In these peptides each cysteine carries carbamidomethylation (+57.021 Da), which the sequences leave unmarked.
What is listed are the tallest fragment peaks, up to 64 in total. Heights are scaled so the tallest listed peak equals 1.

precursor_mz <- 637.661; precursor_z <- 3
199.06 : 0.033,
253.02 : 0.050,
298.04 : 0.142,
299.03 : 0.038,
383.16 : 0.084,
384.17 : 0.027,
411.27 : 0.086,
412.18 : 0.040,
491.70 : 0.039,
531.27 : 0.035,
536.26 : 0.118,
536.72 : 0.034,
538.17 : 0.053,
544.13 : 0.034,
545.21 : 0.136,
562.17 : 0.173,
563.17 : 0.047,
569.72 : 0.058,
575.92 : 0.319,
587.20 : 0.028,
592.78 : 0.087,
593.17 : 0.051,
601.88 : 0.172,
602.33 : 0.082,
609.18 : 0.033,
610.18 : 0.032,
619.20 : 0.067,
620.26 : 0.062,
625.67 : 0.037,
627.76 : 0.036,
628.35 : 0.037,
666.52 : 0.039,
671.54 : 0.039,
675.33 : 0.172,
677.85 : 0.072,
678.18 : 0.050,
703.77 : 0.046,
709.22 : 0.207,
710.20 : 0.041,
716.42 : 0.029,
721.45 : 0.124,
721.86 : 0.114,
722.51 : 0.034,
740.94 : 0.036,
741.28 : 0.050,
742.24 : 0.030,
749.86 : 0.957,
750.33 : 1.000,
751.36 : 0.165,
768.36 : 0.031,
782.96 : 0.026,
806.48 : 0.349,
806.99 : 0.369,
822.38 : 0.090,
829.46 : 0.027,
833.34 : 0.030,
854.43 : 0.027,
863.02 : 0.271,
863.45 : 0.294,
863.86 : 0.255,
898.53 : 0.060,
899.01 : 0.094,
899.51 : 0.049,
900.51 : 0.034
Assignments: 562.17 (y6), 709.22 (y7), 822.38 (y8), 601.88 (b11++), 675.33 (b12++), 703.77 (b13++), 854.43 (b16++), 544.13 (y6-H2O), 536.26 (b10-H2O++), 592.78 (b11-H2O++), 199.06 (a2), 545.21 (b10++ or y6-NH3), 563.17 (y6 iso1), 710.20 (y7 iso1)
Putative IDs:
- EPMHIPLSLALFGEN[+0.9840]GGK: unlikely
Precursor neutral mass: 1909.961 Da

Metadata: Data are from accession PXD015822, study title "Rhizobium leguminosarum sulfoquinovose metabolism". Species: Rhizobium cf. leguminosarum. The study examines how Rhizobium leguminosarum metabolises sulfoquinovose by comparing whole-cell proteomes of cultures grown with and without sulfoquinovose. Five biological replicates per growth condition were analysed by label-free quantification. The sample: material: whole cell lysate; treatment: sulfoquinovose. Protease: trypsin. Spectra were acquired by CID fragmentation; the instrument was LTQ Orbitrap Elite. Fragment m/z values are accurate only to about 0.5.